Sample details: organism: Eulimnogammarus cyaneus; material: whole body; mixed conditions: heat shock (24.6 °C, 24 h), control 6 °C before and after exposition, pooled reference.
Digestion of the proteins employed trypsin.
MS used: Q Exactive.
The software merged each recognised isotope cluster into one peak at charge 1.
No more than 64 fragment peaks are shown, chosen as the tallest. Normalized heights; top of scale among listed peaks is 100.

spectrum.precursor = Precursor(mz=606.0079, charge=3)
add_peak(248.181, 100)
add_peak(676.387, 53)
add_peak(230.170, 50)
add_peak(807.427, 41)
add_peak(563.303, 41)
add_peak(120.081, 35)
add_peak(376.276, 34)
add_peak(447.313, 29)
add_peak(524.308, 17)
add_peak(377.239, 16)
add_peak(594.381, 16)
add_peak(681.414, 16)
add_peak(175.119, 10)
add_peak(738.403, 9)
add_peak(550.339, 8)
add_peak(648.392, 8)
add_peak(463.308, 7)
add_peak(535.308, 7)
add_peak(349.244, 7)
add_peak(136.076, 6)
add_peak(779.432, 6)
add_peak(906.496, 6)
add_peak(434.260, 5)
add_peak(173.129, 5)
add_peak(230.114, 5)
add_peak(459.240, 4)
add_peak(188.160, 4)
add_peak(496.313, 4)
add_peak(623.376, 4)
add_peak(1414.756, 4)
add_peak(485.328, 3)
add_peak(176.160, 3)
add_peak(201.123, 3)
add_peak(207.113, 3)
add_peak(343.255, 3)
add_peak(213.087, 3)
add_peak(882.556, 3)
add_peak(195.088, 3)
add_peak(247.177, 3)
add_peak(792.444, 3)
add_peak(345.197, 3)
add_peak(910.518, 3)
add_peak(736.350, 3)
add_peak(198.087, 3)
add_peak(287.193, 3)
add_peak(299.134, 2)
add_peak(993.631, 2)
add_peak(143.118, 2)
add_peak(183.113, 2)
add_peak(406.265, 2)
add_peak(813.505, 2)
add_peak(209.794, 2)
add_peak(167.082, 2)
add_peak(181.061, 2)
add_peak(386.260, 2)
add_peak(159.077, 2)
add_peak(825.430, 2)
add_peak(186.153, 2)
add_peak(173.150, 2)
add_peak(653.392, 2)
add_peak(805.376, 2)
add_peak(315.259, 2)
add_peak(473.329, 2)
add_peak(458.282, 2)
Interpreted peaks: y1 376.276; y2 447.313; y3 594.381; y4 681.414; y6 910.518; b1 287.193; b2 434.260; b3 563.303; b4 676.387; b5 807.427; b6 906.496; y5-NH3 792.444; a2 406.265; a3 535.308; a4 648.392; a5 779.432; int(VT-CO) 173.129; int(VT-H2O) 183.113; int(VT) 201.123; int(TQ) 230.114; imm. F 120.081; intact tag 230.170
Sequence: (+229.16)-GFELMVTQSFAK(+229.16)
Confidence in the match: confident, 99%
Calculated monoisotopic mass: 1815.0006 Da
Intensity explained: 58%
Backbone bonds with an ion: 10 of 11
Residues whose order the peaks leave open: T7-Q8